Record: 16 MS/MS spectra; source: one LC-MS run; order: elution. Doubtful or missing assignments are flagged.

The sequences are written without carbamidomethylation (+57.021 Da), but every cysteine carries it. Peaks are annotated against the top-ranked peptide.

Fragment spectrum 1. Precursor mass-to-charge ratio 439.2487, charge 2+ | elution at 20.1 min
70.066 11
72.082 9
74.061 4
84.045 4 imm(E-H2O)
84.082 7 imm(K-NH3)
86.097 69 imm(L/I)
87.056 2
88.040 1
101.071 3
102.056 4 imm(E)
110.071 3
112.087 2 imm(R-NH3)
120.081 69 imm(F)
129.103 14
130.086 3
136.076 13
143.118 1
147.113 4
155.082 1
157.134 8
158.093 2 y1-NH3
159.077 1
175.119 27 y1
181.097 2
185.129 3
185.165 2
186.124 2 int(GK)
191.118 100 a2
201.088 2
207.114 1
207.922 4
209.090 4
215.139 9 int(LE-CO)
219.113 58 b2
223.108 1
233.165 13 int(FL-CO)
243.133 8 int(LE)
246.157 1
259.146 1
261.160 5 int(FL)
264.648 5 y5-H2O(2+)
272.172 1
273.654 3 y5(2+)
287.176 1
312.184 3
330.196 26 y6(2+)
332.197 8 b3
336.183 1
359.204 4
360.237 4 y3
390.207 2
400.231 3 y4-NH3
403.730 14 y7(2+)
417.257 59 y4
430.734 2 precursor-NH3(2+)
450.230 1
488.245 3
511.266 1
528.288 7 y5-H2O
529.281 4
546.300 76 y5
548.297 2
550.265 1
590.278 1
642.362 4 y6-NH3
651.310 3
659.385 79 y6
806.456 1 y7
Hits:
- AFLEGGKR | 99%
PTMs: none | Matched intensity: 84%

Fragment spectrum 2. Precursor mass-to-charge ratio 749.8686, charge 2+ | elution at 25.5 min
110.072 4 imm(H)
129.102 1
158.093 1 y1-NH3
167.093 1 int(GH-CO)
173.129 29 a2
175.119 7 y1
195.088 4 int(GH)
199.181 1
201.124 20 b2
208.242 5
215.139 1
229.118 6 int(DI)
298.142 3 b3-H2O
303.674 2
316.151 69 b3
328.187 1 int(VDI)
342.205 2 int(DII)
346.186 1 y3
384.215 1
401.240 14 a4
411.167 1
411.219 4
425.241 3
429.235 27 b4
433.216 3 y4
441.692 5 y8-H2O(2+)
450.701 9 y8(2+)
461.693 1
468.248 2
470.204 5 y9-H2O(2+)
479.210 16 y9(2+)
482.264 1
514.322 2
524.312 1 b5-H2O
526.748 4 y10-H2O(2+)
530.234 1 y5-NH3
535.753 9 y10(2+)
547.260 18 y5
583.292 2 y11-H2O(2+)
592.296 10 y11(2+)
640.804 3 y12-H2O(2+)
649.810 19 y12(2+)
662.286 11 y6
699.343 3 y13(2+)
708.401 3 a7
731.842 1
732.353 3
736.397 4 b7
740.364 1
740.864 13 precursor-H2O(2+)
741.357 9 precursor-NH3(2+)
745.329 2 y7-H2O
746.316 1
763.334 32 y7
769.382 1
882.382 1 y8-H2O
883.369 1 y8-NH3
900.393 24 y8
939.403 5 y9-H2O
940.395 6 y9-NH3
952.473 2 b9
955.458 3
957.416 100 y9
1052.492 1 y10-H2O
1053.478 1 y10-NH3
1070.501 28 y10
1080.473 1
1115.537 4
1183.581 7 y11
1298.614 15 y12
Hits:
- TVDIIGHTDNSGNR | 50%
- TVDLIGHTDNSGNR | 50%
These differ only by I and L, which have the same mass.

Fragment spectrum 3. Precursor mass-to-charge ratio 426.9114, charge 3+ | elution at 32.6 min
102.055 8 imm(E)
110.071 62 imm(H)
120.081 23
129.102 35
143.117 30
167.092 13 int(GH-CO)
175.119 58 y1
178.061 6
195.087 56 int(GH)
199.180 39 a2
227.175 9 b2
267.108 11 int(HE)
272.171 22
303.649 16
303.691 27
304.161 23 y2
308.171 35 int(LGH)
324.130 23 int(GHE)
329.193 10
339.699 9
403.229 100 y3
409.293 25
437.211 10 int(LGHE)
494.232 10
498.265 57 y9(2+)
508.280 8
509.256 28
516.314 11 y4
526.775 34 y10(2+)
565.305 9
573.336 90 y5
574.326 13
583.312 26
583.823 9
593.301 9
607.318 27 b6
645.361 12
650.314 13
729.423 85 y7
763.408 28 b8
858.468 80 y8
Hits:
- ILGHEGVGIVER | 99%
PTMs: none | Matched intensity: 72%

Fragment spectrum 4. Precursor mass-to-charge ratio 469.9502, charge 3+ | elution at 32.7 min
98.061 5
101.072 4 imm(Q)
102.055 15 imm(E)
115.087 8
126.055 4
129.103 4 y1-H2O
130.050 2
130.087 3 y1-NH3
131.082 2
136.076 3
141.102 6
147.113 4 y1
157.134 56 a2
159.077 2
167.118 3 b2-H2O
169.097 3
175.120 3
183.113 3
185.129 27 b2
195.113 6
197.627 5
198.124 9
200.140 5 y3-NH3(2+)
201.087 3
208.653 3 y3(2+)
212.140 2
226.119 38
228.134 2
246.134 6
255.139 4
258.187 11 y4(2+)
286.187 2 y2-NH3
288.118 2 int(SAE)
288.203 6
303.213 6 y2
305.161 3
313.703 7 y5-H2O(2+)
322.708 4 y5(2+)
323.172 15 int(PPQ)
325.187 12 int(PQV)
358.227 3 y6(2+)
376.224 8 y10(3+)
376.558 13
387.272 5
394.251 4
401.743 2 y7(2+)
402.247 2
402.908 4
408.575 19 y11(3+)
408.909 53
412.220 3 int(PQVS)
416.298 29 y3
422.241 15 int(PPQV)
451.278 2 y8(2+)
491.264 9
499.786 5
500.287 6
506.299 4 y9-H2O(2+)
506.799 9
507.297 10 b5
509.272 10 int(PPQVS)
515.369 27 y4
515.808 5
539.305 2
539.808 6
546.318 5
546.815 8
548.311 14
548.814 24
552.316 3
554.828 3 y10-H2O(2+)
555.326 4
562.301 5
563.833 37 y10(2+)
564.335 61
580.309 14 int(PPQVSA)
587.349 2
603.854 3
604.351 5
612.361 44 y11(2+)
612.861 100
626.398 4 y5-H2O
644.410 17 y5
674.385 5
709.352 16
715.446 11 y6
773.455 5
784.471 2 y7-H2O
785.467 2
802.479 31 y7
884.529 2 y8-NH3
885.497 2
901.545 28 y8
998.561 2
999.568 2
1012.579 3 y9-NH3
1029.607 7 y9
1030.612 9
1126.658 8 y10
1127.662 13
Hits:
- LAPPQVSAEVLRK | 99%
PTMs: none | Matched intensity: 49%

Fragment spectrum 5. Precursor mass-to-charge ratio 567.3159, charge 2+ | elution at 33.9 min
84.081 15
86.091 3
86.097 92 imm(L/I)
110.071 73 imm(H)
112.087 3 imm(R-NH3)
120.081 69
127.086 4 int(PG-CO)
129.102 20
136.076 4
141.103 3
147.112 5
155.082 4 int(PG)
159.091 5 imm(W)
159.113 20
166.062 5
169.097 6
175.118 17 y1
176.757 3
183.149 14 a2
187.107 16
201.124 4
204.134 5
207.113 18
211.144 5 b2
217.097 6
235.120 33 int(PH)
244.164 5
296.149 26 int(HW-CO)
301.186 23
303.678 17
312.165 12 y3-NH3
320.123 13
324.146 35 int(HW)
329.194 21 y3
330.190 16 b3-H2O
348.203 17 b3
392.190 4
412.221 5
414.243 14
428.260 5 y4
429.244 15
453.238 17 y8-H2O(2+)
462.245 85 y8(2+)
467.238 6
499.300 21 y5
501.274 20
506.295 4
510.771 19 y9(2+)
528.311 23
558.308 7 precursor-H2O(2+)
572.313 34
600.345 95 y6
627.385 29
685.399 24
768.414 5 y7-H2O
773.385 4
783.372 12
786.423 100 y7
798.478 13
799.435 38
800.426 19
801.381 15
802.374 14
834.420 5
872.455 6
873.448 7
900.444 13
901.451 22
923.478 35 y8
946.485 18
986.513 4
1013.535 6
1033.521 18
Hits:
- LPHWTAVPGR | 99%
PTMs: none | Matched intensity: 54%

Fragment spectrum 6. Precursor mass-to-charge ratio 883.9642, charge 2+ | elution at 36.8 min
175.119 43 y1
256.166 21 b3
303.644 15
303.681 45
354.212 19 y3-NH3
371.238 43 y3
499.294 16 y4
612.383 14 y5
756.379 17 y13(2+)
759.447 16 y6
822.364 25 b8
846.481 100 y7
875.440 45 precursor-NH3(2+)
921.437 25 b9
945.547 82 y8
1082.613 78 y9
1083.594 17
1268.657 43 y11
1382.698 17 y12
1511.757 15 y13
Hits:
- AAIENGEHVSFIQPVR | 99%
PTMs: none | Matched intensity: 89%

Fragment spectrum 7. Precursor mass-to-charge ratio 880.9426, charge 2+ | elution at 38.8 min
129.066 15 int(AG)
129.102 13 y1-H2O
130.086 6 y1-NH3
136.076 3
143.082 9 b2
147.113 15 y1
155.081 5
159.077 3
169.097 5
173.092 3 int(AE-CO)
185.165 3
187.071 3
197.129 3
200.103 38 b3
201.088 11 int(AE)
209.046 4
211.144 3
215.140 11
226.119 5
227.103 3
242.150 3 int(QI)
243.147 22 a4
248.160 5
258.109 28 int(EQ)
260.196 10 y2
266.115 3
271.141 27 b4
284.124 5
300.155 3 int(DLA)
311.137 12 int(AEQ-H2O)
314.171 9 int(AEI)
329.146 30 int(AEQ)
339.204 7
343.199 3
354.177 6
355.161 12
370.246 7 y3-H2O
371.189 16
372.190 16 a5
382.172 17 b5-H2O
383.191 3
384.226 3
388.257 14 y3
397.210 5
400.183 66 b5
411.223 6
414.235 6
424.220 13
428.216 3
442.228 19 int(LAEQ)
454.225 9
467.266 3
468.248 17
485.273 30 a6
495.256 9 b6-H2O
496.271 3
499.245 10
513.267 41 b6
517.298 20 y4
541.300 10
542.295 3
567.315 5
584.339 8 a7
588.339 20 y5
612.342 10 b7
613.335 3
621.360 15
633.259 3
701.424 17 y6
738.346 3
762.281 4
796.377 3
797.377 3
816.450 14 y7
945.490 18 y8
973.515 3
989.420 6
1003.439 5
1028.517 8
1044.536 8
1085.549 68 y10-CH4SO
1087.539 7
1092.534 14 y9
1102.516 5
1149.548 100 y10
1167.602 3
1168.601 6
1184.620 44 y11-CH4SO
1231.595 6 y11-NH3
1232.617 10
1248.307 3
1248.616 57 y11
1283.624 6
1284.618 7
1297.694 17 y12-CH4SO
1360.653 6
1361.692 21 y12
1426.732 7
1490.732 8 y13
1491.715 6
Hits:
- AAGAEIVGM[Oxidation]EDLAEQIK | 99%
PTMs: oxidation on M9 | Matched intensity: 73%

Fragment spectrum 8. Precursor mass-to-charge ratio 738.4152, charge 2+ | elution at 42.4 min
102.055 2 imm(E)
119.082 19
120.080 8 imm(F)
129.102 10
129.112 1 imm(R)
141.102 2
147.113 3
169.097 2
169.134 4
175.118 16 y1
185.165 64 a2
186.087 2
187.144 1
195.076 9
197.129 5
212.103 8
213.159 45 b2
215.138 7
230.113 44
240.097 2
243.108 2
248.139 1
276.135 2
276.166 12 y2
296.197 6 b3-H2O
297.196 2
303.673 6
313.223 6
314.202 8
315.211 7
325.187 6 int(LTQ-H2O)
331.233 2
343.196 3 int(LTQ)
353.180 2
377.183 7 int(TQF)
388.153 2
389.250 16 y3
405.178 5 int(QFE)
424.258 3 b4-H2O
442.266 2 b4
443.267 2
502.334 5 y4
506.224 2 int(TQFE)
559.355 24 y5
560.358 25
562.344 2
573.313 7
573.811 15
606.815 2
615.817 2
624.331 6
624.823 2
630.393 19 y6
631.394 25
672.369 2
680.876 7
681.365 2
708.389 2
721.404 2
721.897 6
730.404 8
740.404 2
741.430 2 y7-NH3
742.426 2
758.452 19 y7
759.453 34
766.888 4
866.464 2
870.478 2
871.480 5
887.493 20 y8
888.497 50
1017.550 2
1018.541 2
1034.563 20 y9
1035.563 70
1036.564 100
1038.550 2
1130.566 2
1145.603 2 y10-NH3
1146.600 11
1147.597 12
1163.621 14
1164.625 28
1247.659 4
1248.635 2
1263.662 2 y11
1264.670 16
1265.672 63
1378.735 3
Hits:
- VLTQFEQAGLLTR | 99%
PTMs: none | Matched intensity: 30%

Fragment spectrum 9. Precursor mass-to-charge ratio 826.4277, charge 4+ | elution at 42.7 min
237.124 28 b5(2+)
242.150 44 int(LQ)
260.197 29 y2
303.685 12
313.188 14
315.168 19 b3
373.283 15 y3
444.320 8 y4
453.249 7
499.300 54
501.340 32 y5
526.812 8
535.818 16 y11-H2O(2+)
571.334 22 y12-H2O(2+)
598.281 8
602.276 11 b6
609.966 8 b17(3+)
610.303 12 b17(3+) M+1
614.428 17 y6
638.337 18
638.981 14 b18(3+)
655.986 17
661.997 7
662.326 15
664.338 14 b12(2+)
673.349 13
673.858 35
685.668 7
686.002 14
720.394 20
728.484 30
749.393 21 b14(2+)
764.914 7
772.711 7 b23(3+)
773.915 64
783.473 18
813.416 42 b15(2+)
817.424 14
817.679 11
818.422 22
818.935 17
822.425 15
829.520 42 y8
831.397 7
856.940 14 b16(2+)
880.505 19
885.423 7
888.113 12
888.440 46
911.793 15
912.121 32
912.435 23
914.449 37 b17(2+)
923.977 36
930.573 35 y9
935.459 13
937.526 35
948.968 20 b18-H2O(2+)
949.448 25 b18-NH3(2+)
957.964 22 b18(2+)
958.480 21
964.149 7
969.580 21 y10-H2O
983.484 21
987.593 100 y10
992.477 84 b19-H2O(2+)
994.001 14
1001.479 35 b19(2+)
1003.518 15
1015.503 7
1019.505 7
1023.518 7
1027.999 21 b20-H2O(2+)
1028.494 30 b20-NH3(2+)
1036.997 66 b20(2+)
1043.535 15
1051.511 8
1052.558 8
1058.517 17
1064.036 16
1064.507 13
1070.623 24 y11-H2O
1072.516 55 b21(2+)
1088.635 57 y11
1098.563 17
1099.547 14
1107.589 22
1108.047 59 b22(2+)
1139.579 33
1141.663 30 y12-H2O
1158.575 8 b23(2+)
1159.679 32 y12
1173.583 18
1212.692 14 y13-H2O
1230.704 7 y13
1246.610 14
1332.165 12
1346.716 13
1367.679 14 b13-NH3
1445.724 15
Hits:
- AKDSAEQQEAIRGLQSDSSAAATGTTNLGALLK | 99%
PTMs: none | Matched intensity: 54%

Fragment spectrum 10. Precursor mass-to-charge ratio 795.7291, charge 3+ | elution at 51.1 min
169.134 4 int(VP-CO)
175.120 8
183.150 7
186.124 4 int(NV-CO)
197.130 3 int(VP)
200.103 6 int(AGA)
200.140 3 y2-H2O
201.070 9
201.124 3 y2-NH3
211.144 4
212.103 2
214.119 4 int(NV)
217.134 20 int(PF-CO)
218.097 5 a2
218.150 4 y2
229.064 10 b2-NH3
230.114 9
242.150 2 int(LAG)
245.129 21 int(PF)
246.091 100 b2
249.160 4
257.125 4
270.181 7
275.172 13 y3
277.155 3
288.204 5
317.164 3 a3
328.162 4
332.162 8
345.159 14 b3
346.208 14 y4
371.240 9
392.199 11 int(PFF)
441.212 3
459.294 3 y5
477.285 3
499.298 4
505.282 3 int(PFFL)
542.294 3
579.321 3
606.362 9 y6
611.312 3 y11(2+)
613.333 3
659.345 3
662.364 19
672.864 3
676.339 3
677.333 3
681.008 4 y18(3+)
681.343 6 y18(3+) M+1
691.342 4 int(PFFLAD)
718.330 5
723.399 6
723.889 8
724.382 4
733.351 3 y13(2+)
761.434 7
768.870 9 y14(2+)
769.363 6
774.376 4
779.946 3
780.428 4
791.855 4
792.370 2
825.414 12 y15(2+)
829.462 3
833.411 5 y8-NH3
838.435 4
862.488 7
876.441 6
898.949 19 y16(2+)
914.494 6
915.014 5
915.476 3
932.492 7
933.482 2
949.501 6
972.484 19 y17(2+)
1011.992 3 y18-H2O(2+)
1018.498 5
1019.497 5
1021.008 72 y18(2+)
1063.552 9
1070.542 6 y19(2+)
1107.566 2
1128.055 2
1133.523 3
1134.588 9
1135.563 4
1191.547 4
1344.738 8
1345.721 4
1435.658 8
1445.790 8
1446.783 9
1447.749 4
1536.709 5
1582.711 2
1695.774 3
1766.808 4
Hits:
- MNVPFFLADETRNEDFLAGAK | 99%
PTMs: none | Matched intensity: 56%

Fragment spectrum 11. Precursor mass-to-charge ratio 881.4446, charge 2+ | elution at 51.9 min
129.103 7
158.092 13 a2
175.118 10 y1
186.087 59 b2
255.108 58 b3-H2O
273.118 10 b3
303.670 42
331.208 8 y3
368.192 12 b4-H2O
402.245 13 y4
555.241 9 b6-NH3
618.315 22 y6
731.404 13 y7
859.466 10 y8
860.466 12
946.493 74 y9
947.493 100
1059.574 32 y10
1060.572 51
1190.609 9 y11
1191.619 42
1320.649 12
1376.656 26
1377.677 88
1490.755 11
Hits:
- NASLGEMISQLSEAGVR | 99%
PTMs: none | Matched intensity: 47%

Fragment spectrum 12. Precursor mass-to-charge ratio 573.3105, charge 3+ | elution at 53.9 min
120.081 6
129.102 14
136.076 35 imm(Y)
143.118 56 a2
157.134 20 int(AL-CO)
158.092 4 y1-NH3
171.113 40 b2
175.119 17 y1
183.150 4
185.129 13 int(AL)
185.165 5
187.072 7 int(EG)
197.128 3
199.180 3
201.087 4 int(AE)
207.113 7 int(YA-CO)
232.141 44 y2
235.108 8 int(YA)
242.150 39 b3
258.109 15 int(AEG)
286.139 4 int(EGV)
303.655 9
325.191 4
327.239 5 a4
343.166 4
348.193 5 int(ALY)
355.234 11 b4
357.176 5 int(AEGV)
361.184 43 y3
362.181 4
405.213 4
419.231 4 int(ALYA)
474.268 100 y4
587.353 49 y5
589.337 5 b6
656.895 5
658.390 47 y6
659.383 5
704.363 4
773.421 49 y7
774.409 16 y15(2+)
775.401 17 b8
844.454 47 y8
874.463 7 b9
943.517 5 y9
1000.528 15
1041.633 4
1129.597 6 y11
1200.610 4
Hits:
- AVALYAEGVADAILEGR | 99%
PTMs: none | Matched intensity: 88%

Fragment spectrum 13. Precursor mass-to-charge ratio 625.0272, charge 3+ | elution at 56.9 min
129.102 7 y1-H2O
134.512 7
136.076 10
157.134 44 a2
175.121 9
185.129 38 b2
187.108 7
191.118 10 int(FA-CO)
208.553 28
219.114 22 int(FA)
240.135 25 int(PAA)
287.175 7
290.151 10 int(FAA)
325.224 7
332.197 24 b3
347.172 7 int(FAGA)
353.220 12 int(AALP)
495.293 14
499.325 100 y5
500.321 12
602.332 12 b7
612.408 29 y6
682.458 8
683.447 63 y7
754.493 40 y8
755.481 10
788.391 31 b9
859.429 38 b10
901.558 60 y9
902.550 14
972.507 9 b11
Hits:
- ALFAGAAGEALFAALPAALK | 99%
PTMs: none | Matched intensity: 81%

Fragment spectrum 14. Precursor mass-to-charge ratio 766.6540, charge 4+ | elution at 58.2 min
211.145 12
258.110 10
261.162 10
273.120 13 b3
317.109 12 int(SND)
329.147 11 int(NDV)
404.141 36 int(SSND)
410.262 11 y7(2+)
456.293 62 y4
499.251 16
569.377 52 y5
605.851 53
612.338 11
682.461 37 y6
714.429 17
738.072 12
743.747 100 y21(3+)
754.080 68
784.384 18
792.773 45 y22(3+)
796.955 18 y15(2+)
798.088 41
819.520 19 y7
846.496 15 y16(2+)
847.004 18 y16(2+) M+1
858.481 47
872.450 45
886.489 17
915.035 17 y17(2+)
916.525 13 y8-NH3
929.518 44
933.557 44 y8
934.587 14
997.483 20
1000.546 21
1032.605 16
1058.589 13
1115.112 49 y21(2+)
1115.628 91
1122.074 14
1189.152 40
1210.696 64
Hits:
- GQSSNDVFPTAMHVAAAYAIVNHLLPALR | 90%
PTMs: none | Matched intensity: 44%

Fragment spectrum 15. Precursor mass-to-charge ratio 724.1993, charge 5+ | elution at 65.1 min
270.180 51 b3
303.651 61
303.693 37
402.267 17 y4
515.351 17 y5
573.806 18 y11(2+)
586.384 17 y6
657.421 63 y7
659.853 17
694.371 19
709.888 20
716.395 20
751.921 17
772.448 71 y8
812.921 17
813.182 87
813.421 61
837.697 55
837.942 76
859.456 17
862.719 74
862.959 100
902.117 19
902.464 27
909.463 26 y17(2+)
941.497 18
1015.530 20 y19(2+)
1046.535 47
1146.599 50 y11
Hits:
- AVVVLDAQDKVIHAQLVGEIKDEPNYDAALAALK | 90%
PTMs: none | Matched intensity: 31%

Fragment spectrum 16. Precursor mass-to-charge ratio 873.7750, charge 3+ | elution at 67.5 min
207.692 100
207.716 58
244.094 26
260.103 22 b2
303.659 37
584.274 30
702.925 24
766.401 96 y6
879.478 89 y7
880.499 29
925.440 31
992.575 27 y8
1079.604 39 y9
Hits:
- QMPERADIAGDINESLIVELYSR | 60%

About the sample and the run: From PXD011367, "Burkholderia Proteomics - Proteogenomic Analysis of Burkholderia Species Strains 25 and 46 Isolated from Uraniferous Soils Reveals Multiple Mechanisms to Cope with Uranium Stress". Source species: Burkholderia sp. H5.7(2011). Proteins were subjected to digestion with trypsin. Source instrument: Q Exactive.